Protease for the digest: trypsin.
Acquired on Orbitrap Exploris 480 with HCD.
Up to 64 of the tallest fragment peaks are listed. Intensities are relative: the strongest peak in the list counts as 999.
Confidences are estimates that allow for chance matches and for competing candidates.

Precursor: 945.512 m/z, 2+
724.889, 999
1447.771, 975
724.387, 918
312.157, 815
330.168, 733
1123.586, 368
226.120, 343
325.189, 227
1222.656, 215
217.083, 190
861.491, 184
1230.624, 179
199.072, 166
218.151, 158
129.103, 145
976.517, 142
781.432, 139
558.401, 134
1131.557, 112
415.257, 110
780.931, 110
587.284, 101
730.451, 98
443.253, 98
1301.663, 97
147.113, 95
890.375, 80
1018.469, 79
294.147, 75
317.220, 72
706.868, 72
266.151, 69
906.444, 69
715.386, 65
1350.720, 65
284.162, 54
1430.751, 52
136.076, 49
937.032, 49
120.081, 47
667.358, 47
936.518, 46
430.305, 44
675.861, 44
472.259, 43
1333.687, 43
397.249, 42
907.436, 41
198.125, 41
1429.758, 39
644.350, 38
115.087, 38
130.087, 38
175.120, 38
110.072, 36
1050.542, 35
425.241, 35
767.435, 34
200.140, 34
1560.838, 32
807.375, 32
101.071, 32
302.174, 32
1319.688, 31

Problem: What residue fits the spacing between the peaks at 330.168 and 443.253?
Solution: A residue mass of 113.084, that of leucine or isoleucine (L/I), matches the observed gap of 113.085.

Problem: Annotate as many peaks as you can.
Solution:
  724.889 y13(2+) iso1
  1447.771 y13
  724.387 y13(2+)
  312.157 b3-H2O
  330.168 b3
  1123.586 y10
  226.120 int PQ
  325.189 int PQV
  1222.656 y11
  217.083 b2
  861.491 y8
  199.072 b2-H2O
  218.151 y2
  129.103 y1-H2O
  976.517 y9
  781.432 y14(2+) iso1
  558.401 y5
  415.257 a4
  780.931 y14(2+)
  587.284 int PQVFD
  730.451 y7
  443.253 b4
  147.113 y1
  317.220 y3
  715.386 y13-H2O(2+)
  1350.720 y12
  1430.751 y13-NH3
  120.081 F immonium
  430.305 y4
  675.861 y12(2+)
  472.259 int PQVF
  1333.687 y12-NH3
  198.125 int PQ-CO
  1429.758 y13-H2O
  130.087 y1-NH3
  425.241 b4-H2O
  767.435 b7
  200.140 y2-H2O
  101.071 Q immonium
  302.174 a3

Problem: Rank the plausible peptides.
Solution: ESLLPQVFDMGDKLVAK - very strong

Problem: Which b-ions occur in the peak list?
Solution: b2, b3, b4 and b7.

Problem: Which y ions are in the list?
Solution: y1, y2, y3, y4, y5, y7, y8, y9, y10, y11, y12, y13 and y14.

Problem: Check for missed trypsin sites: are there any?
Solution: 1 left uncut: after K13.